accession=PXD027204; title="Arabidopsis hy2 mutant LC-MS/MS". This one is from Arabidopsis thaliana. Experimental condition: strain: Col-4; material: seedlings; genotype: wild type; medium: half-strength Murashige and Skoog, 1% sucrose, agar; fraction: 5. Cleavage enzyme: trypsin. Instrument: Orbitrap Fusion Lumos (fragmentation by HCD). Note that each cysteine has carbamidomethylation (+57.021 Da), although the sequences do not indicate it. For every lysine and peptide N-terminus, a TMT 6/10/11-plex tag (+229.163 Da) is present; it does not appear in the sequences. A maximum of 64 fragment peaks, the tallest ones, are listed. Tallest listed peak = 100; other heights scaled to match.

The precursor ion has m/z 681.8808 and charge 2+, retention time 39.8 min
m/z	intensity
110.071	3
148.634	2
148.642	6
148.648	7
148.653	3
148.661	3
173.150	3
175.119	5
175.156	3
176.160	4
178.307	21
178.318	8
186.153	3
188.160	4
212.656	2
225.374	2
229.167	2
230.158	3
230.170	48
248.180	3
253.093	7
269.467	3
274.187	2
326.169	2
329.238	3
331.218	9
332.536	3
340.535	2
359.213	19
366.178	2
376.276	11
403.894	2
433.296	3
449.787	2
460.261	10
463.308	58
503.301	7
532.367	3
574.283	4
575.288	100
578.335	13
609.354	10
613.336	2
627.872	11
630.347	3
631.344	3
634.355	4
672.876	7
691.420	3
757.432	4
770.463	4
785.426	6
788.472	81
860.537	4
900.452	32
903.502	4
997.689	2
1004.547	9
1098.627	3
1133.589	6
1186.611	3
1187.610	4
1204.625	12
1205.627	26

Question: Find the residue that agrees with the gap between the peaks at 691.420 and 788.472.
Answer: The residue matching the gap of 97.052 is proline (P), residue mass 97.053.

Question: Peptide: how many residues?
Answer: Its length is 8 residues.

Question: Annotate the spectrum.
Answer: 376.28 [y(1) +K], 463.31 [y(2) +S], 578.34 [y(3) +D], 691.42 [y(4) +L], 788.47 [y(5) +P], 903.50 [y(6) +D], 1004.55 [y(7) +T], 359.21 [b(1) +E], 460.26 [b(2) +T], 575.29 [b(3) +D], 785.43 [b(5) +PL], 900.45 [b(6) +D], 770.46 [y(5)-H2O], 331.22 [a(1)], 757.43 [a(5)], 672.88 [p-H2O++], 326.17 [int DPL], 230.17 [intact tag]

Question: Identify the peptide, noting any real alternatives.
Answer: ETDPLDSK
Conf.: 0.99
Alternative assignments: none in contention

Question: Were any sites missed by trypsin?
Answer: None were missed.